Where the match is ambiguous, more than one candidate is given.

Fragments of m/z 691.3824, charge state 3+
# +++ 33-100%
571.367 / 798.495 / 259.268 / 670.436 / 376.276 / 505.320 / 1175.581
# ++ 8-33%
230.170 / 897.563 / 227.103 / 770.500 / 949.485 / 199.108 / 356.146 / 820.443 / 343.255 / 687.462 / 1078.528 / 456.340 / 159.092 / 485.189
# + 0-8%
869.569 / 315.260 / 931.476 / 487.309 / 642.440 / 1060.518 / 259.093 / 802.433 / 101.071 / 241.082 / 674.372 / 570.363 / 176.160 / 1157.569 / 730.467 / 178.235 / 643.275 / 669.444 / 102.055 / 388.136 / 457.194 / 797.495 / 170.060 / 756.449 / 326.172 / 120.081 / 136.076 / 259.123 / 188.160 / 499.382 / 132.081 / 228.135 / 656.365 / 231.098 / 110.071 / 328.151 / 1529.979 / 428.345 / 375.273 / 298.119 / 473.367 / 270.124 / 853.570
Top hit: (+229.16)-ILDVQVPEEEWEK(+229.16) (0.99)
Precursor mass error: +0.5 ppm
Matched intensity: 85%
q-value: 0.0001
Precursor neutral mass: 2071.125 Da
Stretches of unproven order: E10-W11
Annotated peaks:
y1: 376.276
y2: 505.320
y4: 820.443
y5: 949.485
y6: 1078.528
y7: 1175.581
b1: 343.255
b2: 456.340
b3: 571.367
b4: 670.436
b5: 798.495
b6: 897.563
y2-H2O: 487.309
y3-NH3: 674.372
y4-H2O: 802.433
y5-H2O: 931.476
y6-H2O: 1060.518
y7-H2O: 1157.569
a1: 315.260
a2: 428.345
a4: 642.440
a5: 770.500
a6: 869.569
int. PE-CO: 199.108
int. PE: 227.103
int. VQ: 228.135
int. EE-CO: 231.098
int. EE-H2O: 241.082
int. EE: 259.093
int. VPE: 326.172
int. PEE: 356.146
int. EEE: 388.136
int. PEEE: 485.189
Imm-Q: 101.071
Imm-E: 102.055
Imm-W: 159.092
intact tag: 230.170

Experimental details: The origin of the sample is Bacillus subtilis PY79. Proteins were proteolysed with trypsin. Run on Orbitrap Fusion.